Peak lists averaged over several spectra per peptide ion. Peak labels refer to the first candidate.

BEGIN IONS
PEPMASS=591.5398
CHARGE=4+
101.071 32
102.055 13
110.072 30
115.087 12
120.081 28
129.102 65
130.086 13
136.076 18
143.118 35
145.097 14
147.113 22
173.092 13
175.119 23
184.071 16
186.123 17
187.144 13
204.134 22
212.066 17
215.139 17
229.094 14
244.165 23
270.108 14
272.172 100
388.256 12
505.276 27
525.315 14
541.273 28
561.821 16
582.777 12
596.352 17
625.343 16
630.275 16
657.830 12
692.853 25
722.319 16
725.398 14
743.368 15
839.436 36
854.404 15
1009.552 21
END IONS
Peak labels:
- immonium Q, 101.071
- immonium E, 102.055
- immonium H, 110.072
- immonium F, 120.081
- y1-H2O+, 129.102
- y1-NH3+, 130.086
- y1+, 147.113
- y2-H2O+, 186.123
- y2+, 204.134
- b2-NH3+, 212.066
- b2+, 229.094
- y4+, 388.256
- y10++, 505.276
- y5+, 525.315
- y11++, 561.821
- y6+, 596.352
- y7+, 725.398
- y8+, 839.436
- y10+, 1009.552
Best match: NNEFNHEN(deam)LQLGINEAHALGK 50%; NNEFN(deam)HENLQLGINEAHALGK 50%
The peaks do not settle the modification site.
Source protein: tRNA hydroxylation protein P (trhP, P76403) | Residues: 40-60 | Taxon: Escherichia coli

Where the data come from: Source species: Escherichia coli. Dissociation method: HCD.